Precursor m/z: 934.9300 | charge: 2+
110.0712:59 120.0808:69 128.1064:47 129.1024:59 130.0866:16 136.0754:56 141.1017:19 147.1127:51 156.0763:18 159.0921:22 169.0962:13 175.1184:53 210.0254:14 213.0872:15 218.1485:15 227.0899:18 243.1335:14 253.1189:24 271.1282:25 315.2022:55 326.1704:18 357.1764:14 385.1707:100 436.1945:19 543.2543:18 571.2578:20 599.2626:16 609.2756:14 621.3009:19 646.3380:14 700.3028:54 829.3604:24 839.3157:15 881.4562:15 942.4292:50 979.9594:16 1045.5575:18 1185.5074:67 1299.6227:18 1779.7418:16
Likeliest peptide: [Acetyl]-LDNWLNELETYC[Carbamidomethyl]TR (near certain)
Modified residues: acetylation on the N-terminus and carbamidomethylation on C12
Formula: C81H121N21O28S
Calculated monoisotopic mass: 1867.8411 Da
Precursor mass error: +2.3 ppm
Share of listed intensity explained: 51%
Source protein: Ras-related protein Rab-18 (RAB18, Q9NP72)
Species: Homo sapiens
Measured neutral mass: 1867.845 Da
Interpreted peaks:
- y1, 175.1184
- y3, 436.1945
- y4, 599.2626
- y5, 700.3028
- y6, 829.3604
- y7, 942.4292
- y9, 1185.5074
- b2, 271.1282
- b3, 385.1707
- b4, 571.2578
- b2-H2O, 253.1189
- a1, 128.1064
- a2, 243.1335
- a3, 357.1764
- a4, 543.2543
- immonium Y, 136.0754
- immonium W, 159.0921

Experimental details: Taxon: Homo sapiens. For digestion, trypsin was used. MS2 fragmentation method: HCD.